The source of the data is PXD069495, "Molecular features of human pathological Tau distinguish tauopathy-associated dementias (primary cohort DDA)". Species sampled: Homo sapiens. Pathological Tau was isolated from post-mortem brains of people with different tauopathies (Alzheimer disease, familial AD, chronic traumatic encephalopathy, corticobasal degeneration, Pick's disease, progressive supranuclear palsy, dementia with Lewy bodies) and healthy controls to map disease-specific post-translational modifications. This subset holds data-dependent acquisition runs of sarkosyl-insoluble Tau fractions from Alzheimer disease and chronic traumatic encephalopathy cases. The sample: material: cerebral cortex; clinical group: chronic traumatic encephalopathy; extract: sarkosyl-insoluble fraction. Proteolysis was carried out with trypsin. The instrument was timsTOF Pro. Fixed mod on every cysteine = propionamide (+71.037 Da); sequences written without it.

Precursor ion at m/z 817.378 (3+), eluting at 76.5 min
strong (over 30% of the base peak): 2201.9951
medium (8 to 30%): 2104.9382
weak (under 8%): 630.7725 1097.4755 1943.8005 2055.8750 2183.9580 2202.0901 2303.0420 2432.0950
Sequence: FTPPLEDSCFHYGFNSNYLK, probability 0.60
Labelled peaks: y17+ 2104.9382, y18+ 2201.9951, y19+ 2303.0420, y18-H2O+ 2183.9580